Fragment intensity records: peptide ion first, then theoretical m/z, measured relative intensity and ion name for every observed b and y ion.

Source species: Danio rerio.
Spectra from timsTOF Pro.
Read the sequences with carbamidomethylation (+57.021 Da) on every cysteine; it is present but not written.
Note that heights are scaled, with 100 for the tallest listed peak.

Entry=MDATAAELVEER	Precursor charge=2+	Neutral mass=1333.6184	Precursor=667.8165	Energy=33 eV
mass,Relative,annotation
247.075,35,b2
304.162,47,y2
318.112,98,b3
419.159,55,b4
433.204,56,y3
532.273,56,y4
645.357,65,y5
690.276,38,b7
774.399,47,y6
845.436,98,y7
916.473,100,y8
1017.521,36,y9
$$$$

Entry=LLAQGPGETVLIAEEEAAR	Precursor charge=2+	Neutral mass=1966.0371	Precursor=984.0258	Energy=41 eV
mass,Relative,annotation
227.175,45,b2
298.213,33,b3
317.193,44,y3
426.271,69,b4
446.236,100,y4
483.293,48,b5
575.278,32,y5
704.321,33,y6
766.409,82,b8
775.358,81,y7
867.457,44,b9
888.442,73,y8
966.525,51,b10
1001.526,45,y9
1100.595,29,y10
1192.694,34,b12
1201.642,30,y11
1484.759,12,y14
$$$$

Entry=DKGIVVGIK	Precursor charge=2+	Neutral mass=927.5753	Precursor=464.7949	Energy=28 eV
mass,Relative,annotation
244.129,33,b2
260.197,38,y2
301.151,25,b3
317.218,100,y3
414.235,15,b4
416.287,55,y4
513.303,22,b5
515.355,35,y5
612.372,6,b6
628.439,27,y6
669.393,52,b7
685.461,96,y7
782.477,21,b8
813.556,19,y8
$$$$

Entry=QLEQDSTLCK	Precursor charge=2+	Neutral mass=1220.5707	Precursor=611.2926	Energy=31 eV
mass,Relative,annotation
307.143,15,y2
420.228,59,y3
521.275,52,y4
608.307,56,y5
723.334,34,y6
851.393,53,y7
980.435,100,y8
$$$$

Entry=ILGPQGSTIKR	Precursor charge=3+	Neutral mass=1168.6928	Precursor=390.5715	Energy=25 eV
mass,Relative,annotation
227.175,17,b2
284.197,10,b3
302.692,13,y5(2+)
303.214,19,y2
331.203,14,y6(2+)
381.250,8,b4
395.233,16,y7(2+)
416.298,19,y3
443.759,33,y8(2+)
472.270,58,y9(2+)
517.346,24,y4
528.812,18,y10(2+)
566.330,4,b6
604.378,32,y5
653.362,4,b7
661.399,100,y6
754.409,13,b8
789.458,62,y7
886.510,4,y8
943.532,14,y9
$$$$

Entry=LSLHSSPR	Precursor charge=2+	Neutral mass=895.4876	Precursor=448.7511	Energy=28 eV
mass,Relative,annotation
272.172,5,y2
359.204,16,y3
446.236,100,y4
451.266,11,b4
538.298,6,b5
583.295,70,y5
625.330,3,b6
696.379,7,y6
722.383,6,b7
783.411,18,y7
$$$$

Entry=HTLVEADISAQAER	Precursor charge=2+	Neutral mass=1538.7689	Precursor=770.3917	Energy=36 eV
mass,Relative,annotation
239.114,27,b2
304.162,49,y2
352.198,100,b3
375.199,38,y3
451.266,79,b4
503.257,32,y4
574.294,30,y5
580.309,54,b5
651.346,40,b6
661.326,17,y6
766.373,27,b7
774.410,56,y7
879.457,30,b8
889.437,6,y8
960.474,56,y9
966.489,6,b9
1037.526,20,b10
1089.517,30,y10
1165.585,15,b11
1188.585,13,y11
1301.670,24,y12
1402.717,30,y13
$$$$

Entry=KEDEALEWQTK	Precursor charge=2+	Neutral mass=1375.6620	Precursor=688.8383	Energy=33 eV
mass,Relative,annotation
248.160,68,y2
373.172,76,b3
376.219,16,y3
502.214,65,b4
562.298,56,y4
573.251,100,b5
686.336,61,b6
691.341,47,y5
804.425,59,y6
815.378,44,b7
875.462,13,y7
1001.457,27,b8
1004.505,51,y8
1119.532,29,y9
1129.516,19,b9
1230.564,47,b10
1248.574,65,y10
$$$$